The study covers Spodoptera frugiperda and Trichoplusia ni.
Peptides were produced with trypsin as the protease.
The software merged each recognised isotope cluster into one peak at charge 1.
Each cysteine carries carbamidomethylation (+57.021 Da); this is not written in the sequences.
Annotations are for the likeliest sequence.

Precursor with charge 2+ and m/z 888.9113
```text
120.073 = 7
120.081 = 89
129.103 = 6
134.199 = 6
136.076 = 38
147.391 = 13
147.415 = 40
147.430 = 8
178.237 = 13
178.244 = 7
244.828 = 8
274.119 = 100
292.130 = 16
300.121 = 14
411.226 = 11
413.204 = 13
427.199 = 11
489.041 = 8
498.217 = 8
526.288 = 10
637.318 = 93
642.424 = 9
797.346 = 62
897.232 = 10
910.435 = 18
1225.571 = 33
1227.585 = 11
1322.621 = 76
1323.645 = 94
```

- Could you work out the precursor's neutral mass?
  The m/z less the proton mass (1.00728), all multiplied by 2, is 1775.808 Da.

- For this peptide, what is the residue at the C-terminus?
  Lysine (K).

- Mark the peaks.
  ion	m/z
imm(F)	120.081
y1-18	129.103
imm(Y)	136.076
b3-18	274.119
b3	292.130
y3	411.226
int(PSDL)	413.204
int(PSDLL)	526.288
y5	637.318
y6	797.346
y7	910.435
y10	1225.571
y11	1322.621

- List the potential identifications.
  1. GSFYPSDLLCPETYK: 99%

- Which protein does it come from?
  Arginyl-tRNA--protein transferase 1 (LOC113492486, A0A7E5VBU5, Trichoplusia ni), residues 400 to 414.

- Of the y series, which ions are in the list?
  y3, y5, y6, y7, y10 and y11.

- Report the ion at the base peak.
  mz=274.119; ion=b3-18; description=the first 3 residues (GSF), charge 1+ after loss of water

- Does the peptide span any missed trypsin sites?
  Zero.